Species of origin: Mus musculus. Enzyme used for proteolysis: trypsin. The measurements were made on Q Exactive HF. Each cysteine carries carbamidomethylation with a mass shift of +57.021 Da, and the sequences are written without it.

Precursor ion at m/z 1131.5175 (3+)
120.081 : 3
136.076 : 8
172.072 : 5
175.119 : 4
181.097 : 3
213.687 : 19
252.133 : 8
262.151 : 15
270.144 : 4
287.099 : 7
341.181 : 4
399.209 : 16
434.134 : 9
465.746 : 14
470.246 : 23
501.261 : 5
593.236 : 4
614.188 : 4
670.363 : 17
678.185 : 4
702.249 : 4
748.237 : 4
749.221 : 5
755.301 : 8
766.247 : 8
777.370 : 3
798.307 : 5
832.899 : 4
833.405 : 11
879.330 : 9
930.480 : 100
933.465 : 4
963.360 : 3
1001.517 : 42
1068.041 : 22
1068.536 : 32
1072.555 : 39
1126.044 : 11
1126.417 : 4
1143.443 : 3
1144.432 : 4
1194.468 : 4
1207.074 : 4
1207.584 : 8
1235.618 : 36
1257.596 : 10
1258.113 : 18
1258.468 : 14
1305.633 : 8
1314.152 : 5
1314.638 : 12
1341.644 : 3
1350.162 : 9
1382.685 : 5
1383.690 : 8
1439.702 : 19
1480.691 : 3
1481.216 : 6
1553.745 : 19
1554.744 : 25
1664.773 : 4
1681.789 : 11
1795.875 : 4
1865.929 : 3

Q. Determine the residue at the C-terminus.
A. R, that is, arginine.

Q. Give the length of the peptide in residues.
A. Residue count: 32.

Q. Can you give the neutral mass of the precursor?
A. Subtract 1.00728 from the m/z and multiply the result by 3: 3391.531 Da.

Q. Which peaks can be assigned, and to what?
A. 175.12 is y1, 262.15 is y2, 399.21 is y3, 470.25 is y4, 670.36 is y6, 930.48 is y8, 465.75 is y8++, 1001.52 is y9, 501.26 is y9++, 1072.56 is y10, 1235.62 is y11, 1382.69 is y12, 1439.70 is y13, 1553.75 is y14, 777.37 is y14++, 1865.93 is y17, 933.47 is y17++, 1068.04 is y20++, 1207.07 is y22++, 1257.60 is y23++, 1314.15 is y24++, 172.07 is b2, 287.10 is b3, 434.13 is b4, 766.25 is b8, 879.33 is b9, 1143.44 is b11, 1258.47 is b12, 1664.77 is y15-NH3, 832.90 is y15-NH3++, 1305.63 is y24-NH3++, 678.19 is b7-NH3, 702.25 is b8-CH4SO, 748.24 is b8-H2O, 749.22 is b8-NH3, 963.36 is b10-NH3, 1126.42 is b11-NH3, 1194.47 is b12-CH4SO, 252.13 is int. PTA-H2O, 270.14 is int. PTA, 341.18 is int. PTAA, 120.08 is imm F, 136.08 is imm Y, 1068.54 is y20++ iso1, 1207.58 is y22++ iso1, 1383.69 is y12 iso1, 1554.74 is y14 iso1

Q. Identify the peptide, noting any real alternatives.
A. NGDM(ox)GGM(ox)ALTYDPTAALQNGFYAAPYSIAHSR
Probability: 99%

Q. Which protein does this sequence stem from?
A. RNA-binding motif, single-stranded-interacting protein 2 (Rbms2, Q8VC70), residues 243 to 274.